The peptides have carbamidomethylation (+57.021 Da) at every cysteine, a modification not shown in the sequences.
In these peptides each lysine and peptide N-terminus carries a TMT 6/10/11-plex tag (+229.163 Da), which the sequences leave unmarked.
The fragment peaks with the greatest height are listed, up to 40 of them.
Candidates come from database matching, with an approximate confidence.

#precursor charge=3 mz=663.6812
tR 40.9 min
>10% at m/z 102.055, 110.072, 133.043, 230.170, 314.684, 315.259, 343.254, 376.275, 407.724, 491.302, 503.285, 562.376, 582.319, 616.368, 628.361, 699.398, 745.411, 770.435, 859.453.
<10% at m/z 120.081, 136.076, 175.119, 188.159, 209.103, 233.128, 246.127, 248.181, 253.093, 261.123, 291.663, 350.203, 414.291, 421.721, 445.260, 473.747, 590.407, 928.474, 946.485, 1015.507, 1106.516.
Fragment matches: 376.28 -> y1 +K | 491.30 -> y2 +D | 628.36 -> y3 +H | 314.68 -> y3++ | 699.40 -> y4 +A | 350.20 -> y4++ | 770.44 -> y5 +A | 343.25 -> b1 +L | 503.29 -> b2 +C | 616.37 -> b3 +I | 745.41 -> b4 +E | 859.45 -> b5 +N | 946.49 -> b6 +S | 1106.52 -> b7 +C | 928.47 -> b6-H2O | 315.26 -> a1 | 209.10 -> AH internal | 253.09 -> HD internal | 102.06 -> immonium E | 110.07 -> immonium H | 133.04 -> immonium C(cam) | 230.17 -> tag ion
First choice: LCIENSCIAAHDK, 99%
Elemental formula: C78[13C]8H143N21[15N]2O26S2; Monoisotopic mass: 1988.0225 Da; Precursor error: -0.4 ppm; Backbone bonds with an ion: 12 of 12; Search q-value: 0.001; Species: Homo sapiens; Precursor neutral mass: 1988.022 Da; Cleavage: one end was not made by the enzyme

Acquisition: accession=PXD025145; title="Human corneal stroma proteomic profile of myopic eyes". Material from Homo sapiens was analysed. Conditions of this sample: run type: fraction series; material: corneal stroma tissue (surgical lenticule); clinical group: myopia; tmt channels: low myopia (3 pools) and high myopia (3 pools); fraction: fraction 8. The protease here was trypsin. Run on Q Exactive, fragmented with HCD.